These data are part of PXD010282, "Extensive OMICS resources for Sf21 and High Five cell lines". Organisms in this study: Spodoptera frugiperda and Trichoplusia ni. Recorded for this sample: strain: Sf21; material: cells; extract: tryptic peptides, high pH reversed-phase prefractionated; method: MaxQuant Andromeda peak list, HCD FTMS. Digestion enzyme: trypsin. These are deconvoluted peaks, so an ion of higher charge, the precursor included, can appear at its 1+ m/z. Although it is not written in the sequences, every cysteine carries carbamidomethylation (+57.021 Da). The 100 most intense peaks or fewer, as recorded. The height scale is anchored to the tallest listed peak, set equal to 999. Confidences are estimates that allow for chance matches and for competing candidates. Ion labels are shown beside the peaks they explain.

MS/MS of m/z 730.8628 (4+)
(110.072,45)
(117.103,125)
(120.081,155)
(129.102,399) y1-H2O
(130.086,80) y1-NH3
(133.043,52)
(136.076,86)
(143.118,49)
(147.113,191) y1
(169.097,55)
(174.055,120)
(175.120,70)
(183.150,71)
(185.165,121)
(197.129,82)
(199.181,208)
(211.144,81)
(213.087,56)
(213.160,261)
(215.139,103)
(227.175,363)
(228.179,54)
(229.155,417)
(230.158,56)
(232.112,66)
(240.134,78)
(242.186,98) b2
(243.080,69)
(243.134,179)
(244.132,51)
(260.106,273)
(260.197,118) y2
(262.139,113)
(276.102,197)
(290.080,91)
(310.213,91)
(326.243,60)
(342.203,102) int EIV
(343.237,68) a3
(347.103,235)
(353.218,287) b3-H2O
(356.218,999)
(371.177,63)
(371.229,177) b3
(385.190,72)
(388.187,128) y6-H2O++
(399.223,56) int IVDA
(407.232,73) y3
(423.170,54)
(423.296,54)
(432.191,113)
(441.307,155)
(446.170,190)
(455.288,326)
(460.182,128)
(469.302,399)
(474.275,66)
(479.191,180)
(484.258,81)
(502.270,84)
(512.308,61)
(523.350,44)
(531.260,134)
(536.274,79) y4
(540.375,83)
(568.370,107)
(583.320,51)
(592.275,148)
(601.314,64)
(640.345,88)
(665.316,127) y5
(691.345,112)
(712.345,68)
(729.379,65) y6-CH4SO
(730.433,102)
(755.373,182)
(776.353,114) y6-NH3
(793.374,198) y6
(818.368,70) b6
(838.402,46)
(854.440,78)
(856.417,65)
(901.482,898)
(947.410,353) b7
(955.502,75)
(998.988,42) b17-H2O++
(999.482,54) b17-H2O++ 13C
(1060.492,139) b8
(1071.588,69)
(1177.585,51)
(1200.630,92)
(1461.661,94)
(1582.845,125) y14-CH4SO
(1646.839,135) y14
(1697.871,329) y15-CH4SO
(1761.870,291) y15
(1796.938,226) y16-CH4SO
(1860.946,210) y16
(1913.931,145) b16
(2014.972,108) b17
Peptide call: LKEDNW(+31.99)EIVDASRPIDTIQEEM(+15.99)LK (0.85)
Chemical formula: C125H202N32O46S; Monoisotopic mass: 2919.4172 Da; Mass error: +1.7 ppm; Share of listed intensity explained: 32%; Backbone bonds with an ion: 15 of 23; Protein: Thymidylate kinase (SFRICE_007218, A0A2H1VL46); Organism: Spodoptera frugiperda; Measured neutral mass: 2919.422 Da; Residues whose order the peaks leave open: L1-K2, D4-W6, A11-D16